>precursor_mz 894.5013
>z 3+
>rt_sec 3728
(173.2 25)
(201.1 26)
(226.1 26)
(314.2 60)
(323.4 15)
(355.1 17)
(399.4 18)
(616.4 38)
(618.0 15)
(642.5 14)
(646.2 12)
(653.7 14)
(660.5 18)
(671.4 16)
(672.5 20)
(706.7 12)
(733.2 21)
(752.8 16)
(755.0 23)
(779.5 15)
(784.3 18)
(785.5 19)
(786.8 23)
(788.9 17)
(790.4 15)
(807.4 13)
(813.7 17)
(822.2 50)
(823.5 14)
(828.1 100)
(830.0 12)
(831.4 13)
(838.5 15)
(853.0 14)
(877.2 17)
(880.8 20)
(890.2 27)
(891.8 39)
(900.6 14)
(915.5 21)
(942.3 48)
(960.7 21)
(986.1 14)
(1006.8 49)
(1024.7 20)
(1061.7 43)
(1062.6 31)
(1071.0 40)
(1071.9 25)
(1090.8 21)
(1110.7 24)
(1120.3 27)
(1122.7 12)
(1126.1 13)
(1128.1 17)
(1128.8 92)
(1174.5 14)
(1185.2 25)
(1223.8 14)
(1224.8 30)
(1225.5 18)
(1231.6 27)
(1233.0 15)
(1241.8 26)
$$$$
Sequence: SILIDEKTPILVQGITGDKGTFHAK [99%]
Mods: none | Elemental formula: C121H201N31O37 | Calculated monoisotopic mass: 2680.4800 Da | Error: +0.8 ppm | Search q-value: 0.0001 | From protein: Succinate--CoA ligase [ADP-forming] subunit alpha (mtkB, A0A1S1P988) | Residues: 2-26 | Neutral mass: 2680.482 Da | Order not fixed by the main ion series: S1-I2, P9-I10, L11-Q13, T16-G17, D18-K19, G20-T21, A24-K25
Peak assignments: 355.1: y3; 660.5: y6; 1061.7: y10; 1174.5: y11; 1231.6: y12; 616.4: y12(2+); 891.8: y17(2+); 942.3: y18(2+); 1071.0: y20(2+); 1128.1: y21(2+); 790.4: y22(3+); 828.1: y23(3+); 201.1: b2; 314.2: b3; 671.4: b6; 900.6: b8; 1110.7: b10; 890.2: b17(2+); 1090.8: b21(2+); 822.2: b23(3+); 173.2: a2; 1223.8: b11 or b23-H2O(2+); 1062.6: y10 M+1

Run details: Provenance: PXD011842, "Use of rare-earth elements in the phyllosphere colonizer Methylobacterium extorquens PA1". The sample was sourced from Methylorubrum extorquens PA1. Recorded for this sample: strain: PA1; material: bacterial cells. Cleavage enzyme: trypsin. Peptides were fragmented with HCD and the spectra were recorded on Orbitrap Fusion. Expect fragment mass errors of up to 0.5 m/z.